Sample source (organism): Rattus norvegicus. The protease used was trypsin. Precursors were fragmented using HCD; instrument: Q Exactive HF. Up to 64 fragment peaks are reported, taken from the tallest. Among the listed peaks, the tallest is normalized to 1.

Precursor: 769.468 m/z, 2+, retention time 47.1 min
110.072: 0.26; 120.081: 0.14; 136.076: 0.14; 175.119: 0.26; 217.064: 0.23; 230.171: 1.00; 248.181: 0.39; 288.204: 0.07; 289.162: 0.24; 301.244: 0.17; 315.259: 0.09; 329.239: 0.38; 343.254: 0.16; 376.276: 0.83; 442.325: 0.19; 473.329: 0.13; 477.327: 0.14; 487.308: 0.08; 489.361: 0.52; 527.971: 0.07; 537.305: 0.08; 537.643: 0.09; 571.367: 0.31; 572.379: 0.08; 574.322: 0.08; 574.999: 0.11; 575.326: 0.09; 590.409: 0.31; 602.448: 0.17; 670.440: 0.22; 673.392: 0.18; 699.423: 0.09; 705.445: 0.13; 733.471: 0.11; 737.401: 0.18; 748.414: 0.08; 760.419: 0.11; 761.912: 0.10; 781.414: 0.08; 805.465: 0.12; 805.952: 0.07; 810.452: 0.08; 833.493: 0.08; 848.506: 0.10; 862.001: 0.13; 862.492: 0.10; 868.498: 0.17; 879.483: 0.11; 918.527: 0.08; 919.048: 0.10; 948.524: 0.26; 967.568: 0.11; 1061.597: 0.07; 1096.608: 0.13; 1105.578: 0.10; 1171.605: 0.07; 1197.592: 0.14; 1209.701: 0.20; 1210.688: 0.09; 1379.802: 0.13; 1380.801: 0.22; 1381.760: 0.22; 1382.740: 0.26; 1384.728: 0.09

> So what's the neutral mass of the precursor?
Take the m/z, subtract 1.00728, multiply what remains by 2, and you get 1536.921 Da.

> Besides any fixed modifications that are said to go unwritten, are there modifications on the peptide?
Yes. On the peptide: a TMT 6/10/11-plex tag on the N-terminus and a TMT 6/10/11-plex tag on K9.

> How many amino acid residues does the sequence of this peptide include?
The peptide is 9 residues long.

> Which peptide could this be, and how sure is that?
(tmt)-VIEVYDLTK(tmt)
P(correct): 0.99
Could also be: -

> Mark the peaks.
136.076 -> imm Y, 230.171 -> tag ion, 301.244 -> a1, 329.239 -> b1, 376.276 -> y1, 442.325 -> b2, 477.327 -> y2, 571.367 -> b3, 590.409 -> y3, 670.440 -> b4, 705.445 -> y4, 833.493 -> b5, 868.498 -> y5, 948.524 -> b6, 967.568 -> y6, 1061.597 -> b7, 1096.608 -> y7, 1209.701 -> y8

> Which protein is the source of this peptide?
Phagosome assembly factor 1 (Phaf1, O08654), residues 78 to 86.

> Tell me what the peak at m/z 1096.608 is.
The peak at m/z 1096.608 is the ion y7, which here means the last 7 residues (EVYDLTK), charge 1+.

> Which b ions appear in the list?
b1, b2, b3, b4, b5, b6 and b7.